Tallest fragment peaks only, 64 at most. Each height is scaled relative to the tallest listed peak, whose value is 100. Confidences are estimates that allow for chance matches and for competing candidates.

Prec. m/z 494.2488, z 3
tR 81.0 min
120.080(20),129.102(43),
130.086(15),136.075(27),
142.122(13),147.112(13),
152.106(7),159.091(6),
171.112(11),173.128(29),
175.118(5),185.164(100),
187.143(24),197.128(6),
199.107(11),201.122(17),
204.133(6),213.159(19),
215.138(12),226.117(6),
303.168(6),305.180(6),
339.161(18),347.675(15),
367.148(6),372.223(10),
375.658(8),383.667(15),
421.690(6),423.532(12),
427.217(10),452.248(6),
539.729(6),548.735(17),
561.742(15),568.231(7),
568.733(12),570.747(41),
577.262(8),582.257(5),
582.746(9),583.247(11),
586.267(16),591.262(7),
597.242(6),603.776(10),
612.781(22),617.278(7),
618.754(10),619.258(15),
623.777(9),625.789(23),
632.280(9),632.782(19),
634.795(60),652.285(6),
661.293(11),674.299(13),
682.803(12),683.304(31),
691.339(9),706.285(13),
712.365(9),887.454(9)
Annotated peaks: 185.164 -> a2 | 634.795 -> y11++ | 129.102 -> y1-H2O | 625.789 -> y11-H2O++ | 213.159 -> b2 | 586.267 -> y10++ | 130.086 -> y1-NH3 | 147.112 -> y1 | 423.532 -> y11+++ | 372.223 -> y3 | 691.339 -> y6 | 577.262 -> y10-H2O++
Best match: VLPTIDLSTMPQK with a calcium ion in place of two protons (+37.947 Da); the site is not settled
Estimated confidence: tentative
Measured neutral mass: 1479.725 Da

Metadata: The specimen is from Mus musculus. Sample conditions: strain: C57BL/6J; material: quadriceps muscle; extract: multiplexed kinase inhibitor bead enrichment. Digest: trypsin. Instrument: Q Exactive HF, HCD.